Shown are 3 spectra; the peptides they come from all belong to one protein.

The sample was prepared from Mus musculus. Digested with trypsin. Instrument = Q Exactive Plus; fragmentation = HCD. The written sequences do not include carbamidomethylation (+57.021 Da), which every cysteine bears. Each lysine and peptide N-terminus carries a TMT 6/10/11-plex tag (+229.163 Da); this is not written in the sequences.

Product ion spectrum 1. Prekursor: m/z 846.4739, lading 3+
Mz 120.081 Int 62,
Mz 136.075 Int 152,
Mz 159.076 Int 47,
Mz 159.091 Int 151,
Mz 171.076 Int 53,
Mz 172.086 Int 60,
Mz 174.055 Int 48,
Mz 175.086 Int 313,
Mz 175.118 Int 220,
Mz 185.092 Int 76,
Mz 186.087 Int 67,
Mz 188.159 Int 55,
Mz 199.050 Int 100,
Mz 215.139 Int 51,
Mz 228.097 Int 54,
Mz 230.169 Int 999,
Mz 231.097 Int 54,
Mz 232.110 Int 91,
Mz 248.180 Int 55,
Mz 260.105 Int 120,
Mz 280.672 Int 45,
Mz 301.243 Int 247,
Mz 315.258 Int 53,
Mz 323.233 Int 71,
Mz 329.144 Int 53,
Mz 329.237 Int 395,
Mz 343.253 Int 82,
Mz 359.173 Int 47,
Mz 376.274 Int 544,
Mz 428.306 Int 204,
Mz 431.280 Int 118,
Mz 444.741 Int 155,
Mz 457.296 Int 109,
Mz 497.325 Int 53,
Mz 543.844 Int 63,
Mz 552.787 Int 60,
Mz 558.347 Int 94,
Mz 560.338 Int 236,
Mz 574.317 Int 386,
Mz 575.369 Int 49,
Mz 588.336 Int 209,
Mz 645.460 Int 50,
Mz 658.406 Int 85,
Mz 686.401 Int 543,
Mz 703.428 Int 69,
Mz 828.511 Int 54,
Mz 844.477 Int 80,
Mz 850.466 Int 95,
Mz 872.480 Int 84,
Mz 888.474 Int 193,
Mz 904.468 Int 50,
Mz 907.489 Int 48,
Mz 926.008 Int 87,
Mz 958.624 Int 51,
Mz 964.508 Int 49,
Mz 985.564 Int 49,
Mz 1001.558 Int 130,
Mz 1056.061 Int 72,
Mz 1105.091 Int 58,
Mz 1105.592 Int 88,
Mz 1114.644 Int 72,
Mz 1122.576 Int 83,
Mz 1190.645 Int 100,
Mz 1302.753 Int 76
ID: VVCVYGGTGISEQIAELKR 99%
Marked peaks:
imm. Y: 136.075
y1: 175.118
intact tag: 230.169
a1: 301.243
y3++: 323.233
b1: 329.237
internal-VCV: 359.173
b2: 428.306
y7++: 543.844
a3: 560.338
b3: 588.336
y3: 645.460
y5-NH3: 828.511
y14++: 844.477
b5: 850.466
b6: 907.489
y15++: 926.008
y6: 958.624
b7: 964.508
y18++: 1105.091
y18++ iso1: 1105.592
b9: 1122.576
y9: 1302.753

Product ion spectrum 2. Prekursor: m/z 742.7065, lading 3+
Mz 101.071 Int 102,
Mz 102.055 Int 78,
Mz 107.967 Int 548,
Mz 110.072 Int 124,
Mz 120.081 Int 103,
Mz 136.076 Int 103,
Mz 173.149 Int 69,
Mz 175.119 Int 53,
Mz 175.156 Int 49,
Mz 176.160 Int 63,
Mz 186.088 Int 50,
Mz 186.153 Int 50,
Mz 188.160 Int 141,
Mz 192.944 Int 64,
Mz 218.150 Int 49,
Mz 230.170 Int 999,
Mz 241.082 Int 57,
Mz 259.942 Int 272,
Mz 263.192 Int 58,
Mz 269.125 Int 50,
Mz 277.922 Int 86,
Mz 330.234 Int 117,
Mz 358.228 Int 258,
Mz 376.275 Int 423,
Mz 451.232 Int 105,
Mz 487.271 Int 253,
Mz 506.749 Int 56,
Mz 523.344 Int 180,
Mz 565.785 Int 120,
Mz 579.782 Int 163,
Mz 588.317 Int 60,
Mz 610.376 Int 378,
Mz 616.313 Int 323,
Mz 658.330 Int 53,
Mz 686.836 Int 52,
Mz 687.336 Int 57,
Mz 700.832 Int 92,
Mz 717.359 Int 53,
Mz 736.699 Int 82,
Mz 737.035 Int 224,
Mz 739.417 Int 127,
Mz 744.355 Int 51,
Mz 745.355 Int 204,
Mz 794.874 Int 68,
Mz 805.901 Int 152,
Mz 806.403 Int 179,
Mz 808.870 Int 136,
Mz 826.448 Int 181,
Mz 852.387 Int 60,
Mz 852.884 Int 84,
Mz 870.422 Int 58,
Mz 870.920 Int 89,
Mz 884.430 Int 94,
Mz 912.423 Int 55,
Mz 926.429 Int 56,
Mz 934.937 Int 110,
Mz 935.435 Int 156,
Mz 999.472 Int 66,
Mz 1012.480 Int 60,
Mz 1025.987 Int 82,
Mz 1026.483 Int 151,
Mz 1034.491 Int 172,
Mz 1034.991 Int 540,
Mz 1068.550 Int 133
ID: QEEERQEGGQSESFK 99%
Marked peaks:
imm. Q: 101.071
imm. E: 102.055
imm. F: 120.081
internal-GQ: 186.088
intact tag: 230.170
a1: 330.234
b1: 358.228
y1: 376.275
b5++: 451.232
b2: 487.271
b6-NH3++: 506.749
y2: 523.344
b7++: 579.782
a3: 588.317
y3: 610.376
b3: 616.313
b10++: 700.832
a4: 717.359
precursor-H2O+++: 736.699
precursor-NH3+++: 737.035
y4: 739.417
b11++: 744.355
b4: 745.355
y12++: 805.901
y12++ iso1: 806.403
b12++: 808.870
y5: 826.448
b13++: 852.387
b13++ iso1: 852.884
y13++: 870.422
y13++ iso1: 870.920
b5-NH3: 884.430
y14-NH3++: 926.429
y14++: 934.937
y14++ iso1: 935.435
b6-NH3: 1012.480
y8: 1068.550

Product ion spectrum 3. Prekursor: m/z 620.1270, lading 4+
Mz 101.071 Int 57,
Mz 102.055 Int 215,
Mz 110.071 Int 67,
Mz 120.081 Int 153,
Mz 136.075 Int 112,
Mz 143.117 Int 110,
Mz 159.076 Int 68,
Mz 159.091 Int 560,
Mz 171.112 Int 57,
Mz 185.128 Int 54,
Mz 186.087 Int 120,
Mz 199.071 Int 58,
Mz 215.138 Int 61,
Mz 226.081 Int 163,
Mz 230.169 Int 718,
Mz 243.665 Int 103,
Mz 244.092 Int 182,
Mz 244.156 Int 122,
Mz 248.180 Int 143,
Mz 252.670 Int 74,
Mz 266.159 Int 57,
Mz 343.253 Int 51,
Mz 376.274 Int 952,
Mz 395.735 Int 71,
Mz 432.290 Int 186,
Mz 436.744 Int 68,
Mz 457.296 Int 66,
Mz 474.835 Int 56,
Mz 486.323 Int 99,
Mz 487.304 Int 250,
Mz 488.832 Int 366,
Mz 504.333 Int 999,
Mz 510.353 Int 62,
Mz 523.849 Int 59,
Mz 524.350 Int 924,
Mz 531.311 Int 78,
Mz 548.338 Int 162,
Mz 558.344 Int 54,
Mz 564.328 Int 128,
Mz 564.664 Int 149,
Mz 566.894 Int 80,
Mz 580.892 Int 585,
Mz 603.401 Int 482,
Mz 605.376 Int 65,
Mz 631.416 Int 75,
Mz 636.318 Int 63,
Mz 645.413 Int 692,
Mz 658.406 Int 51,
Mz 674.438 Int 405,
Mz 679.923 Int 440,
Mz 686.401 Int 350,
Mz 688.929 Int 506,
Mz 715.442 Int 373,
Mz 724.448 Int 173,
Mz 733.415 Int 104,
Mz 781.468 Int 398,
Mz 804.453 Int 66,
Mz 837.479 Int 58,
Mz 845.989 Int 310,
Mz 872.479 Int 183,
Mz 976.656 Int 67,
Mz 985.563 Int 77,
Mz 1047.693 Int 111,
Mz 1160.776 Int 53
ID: KIYLAIESANELAVQK 99%
Marked peaks:
imm. Q: 101.071
imm. E: 102.055
imm. Y: 136.075
internal-AV-CO: 143.117
internal-SA: 159.076
internal-AV: 171.112
internal-LA: 185.128
internal-AN: 186.087
internal-NE-H2O: 226.081
intact tag: 230.169
internal-NE: 244.092
y2-NH3++: 244.156
y2++: 252.670
y1: 376.274
b3++: 432.290
y2-H2O: 486.323
y2-NH3: 487.304
b4++: 488.832
y2: 504.333
b5++: 524.350
b6++: 580.892
y3: 603.401
b7++: 645.413
y4: 674.438
b8-H2O++: 679.923
b8++: 688.929
b9-H2O++: 715.442
b9++: 724.448
b10++: 781.468
b11-NH3++: 837.479
b11++: 845.989
b4: 976.656
b5: 1047.693
b6: 1160.776

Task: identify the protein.
Probable ATP-dependent RNA helicase DDX46 (Ddx46, Q569Z5).

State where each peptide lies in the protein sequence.
VVCVYGGTGISEQIAELKR (476-494), QEEERQEGGQSESFK (917-931), KIYLAIESANELAVQK (986-1001).

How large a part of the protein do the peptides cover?
Covered: 50 of 1032 residues = 5%.